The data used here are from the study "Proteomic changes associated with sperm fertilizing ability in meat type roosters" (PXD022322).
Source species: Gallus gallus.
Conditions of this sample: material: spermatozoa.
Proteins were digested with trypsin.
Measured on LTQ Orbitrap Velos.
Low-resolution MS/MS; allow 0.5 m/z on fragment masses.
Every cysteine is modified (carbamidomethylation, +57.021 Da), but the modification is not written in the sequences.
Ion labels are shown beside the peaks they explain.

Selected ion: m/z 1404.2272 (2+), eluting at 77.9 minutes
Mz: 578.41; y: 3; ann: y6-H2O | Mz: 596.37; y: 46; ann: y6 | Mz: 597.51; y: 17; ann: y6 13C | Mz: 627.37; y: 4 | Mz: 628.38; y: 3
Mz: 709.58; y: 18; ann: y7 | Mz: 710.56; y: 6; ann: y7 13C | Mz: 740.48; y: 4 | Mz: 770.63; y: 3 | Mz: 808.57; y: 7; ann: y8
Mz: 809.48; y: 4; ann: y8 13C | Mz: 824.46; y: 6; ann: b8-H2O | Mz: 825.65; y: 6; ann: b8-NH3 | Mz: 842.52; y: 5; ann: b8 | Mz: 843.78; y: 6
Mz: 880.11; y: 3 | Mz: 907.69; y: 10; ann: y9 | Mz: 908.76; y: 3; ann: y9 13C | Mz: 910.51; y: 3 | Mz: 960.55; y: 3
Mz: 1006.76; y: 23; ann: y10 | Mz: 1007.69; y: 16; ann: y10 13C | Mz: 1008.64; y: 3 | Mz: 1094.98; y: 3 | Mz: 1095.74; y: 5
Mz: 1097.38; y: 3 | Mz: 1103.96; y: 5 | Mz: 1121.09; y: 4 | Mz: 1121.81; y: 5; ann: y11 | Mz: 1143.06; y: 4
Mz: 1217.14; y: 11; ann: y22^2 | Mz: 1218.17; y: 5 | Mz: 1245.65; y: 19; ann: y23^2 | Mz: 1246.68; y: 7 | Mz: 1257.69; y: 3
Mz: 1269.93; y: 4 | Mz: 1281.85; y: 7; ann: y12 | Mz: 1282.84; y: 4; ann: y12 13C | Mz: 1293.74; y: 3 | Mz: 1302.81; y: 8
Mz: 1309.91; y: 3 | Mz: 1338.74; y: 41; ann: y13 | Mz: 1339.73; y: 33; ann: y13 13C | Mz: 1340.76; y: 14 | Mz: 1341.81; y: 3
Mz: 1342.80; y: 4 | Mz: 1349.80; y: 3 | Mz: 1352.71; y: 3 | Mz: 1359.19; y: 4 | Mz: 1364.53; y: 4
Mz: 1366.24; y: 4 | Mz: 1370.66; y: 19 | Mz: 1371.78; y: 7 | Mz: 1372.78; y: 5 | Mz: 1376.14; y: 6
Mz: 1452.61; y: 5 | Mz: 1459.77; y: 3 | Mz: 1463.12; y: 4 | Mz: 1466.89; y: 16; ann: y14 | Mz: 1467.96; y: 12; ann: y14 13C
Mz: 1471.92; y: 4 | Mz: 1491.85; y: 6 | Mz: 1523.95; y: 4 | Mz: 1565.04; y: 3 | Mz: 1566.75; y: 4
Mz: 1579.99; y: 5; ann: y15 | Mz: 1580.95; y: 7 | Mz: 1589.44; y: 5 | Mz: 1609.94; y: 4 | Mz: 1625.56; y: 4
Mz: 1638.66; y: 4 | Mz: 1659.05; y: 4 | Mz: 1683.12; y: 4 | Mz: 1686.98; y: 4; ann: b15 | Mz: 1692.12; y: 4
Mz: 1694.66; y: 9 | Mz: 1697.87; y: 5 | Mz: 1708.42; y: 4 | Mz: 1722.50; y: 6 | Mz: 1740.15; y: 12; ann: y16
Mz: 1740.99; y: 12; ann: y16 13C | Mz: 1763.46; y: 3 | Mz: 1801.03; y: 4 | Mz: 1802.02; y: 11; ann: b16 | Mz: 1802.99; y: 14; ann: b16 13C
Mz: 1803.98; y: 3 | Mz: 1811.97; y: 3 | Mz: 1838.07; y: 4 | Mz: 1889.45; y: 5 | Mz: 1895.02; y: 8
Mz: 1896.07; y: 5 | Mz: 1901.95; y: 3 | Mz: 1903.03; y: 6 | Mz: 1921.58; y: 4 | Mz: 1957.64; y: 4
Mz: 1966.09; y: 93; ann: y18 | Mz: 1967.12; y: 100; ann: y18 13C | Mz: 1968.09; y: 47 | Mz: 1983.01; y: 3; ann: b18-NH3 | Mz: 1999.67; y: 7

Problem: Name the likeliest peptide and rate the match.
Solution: GFLGPEQLPECLKGCDVVVIPAGVPR
Reliability: 99%
Alternative assignments: nothing close

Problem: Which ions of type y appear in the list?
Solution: y6, y7, y8, y9, y10, y11, y12, y13, y14, y15, y16, y18, y22 and y23.

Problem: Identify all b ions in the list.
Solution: b8, b15 and b16.

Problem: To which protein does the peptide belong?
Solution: Malate dehydrogenase (MDH2, E1BVT3), residues 78 to 103.